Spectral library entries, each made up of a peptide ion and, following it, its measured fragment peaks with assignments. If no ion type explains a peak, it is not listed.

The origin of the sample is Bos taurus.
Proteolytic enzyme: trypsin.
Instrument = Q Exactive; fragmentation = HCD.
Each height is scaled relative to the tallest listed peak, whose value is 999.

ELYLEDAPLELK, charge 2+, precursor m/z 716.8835
[1190.620] 287 y10
[1027.573] 560 y9
[914.480] 999 y8
[897.458] 247 y8-NH3
[816.391] 116 b7-H2O
[785.442] 561 y7
[670.421] 391 y6
[599.378] 479 y5
[453.271] 114 internal-PLEL
[406.198] 310 b3
[388.187] 308 b3-H2O
[277.154] 222 internal-LY
[260.195] 289 y2
[249.159] 397 internal-LY-CO
[245.077] 165 internal-ED
[243.134] 846 b2
[225.122] 181 b2-H2O
[215.139] 907 a2
[147.112] 412 y1
Certainty: confident

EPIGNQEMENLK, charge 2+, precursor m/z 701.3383
[1175.571] 228 y10
[1062.491] 999 y9
[1045.466] 261 y9-NH3
[1028.442] 185 b9
[1005.464] 190 y8
[988.441] 217 y8-NH3
[891.429] 427 y7
[882.373] 90 b8-NH3
[874.405] 228 y7-NH3
[763.369] 527 y6
[750.341] 133 b7-H2O
[636.816] 281 y11^2
[634.325] 469 y5
[621.300] 250 b6-H2O
[588.301] 112 y10^2
[579.772] 97 y10-NH3^2
[503.285] 385 y4
[493.241] 202 b5-H2O
[379.199] 141 b4-H2O
[374.242] 360 y3
[285.156] 209 internal-IGN
[260.198] 98 y2
[209.092] 383 b2-H2O
[199.107] 110 a2
[147.113] 405 y1
Certainty: confident

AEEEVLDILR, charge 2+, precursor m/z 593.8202
[986.552] 734 y8
[968.536] 126 y8-H2O
[857.514] 552 y7
[728.471] 609 y6
[629.399] 999 y5
[516.315] 665 y4
[459.170] 163 b4
[401.288] 267 y3
[342.205] 114 internal-EVL
[288.203] 204 y2
[201.087] 830 b2
[175.119] 347 y1
[173.092] 635 a2
Certainty: confident

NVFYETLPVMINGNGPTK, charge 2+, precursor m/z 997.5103
[1633.831] 82 y15
[1470.768] 88 y14
[1341.721] 116 y13
[1240.658] 83 y12
[1127.589] 999 y11
[1110.545] 97 y11-NH3
[849.406] 96 b7-H2O
[800.427] 57 y8
[754.333] 33 b6
[737.319] 47 b6-NH3
[736.327] 46 b6-H2O
[687.340] 85 y7
[573.305] 44 y6
[402.237] 41 y4
[361.186] 179 b3
[293.112] 44 internal-YE
[214.119] 154 b2
[186.123] 126 a2
Certainty: confident